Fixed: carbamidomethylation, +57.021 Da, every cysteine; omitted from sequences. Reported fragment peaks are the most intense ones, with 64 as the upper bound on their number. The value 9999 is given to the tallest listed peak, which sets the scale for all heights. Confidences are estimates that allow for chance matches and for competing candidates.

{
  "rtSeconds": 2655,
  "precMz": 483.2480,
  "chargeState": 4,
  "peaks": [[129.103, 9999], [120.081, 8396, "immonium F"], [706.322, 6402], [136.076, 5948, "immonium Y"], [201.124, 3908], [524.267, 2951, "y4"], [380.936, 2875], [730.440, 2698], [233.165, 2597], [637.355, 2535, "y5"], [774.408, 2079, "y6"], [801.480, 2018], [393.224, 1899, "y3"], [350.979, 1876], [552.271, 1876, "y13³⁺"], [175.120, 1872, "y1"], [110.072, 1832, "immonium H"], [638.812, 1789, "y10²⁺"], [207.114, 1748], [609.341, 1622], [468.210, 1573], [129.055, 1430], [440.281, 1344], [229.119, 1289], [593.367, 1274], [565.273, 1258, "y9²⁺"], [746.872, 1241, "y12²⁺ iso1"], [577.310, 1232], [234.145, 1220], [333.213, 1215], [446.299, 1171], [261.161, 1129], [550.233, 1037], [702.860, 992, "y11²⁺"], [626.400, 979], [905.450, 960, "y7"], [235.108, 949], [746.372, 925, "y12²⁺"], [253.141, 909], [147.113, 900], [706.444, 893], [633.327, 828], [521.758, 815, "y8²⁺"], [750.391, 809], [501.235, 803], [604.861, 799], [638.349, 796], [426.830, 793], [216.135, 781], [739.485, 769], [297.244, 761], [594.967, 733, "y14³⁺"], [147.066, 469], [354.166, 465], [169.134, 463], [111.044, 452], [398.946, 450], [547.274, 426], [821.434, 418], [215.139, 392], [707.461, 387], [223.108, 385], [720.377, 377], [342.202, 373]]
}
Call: FKYSKFSHMHLMAFR [0.99]
PTMs: none
Chemical formula: C91H132N24O19S2
Calculated mass: 1928.9542 Da
Precursor error: +4.5 ppm
Matched intensity: 36%
Source protein: S-adenosylmethionine sensor upstream of mTORC1 (SAMTOR, Q1RMZ1)
Residues whose order the peaks leave open: A13-F14

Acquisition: Sample from Homo sapiens. Cleaved with trypsin. Fragmentation was done with HCD.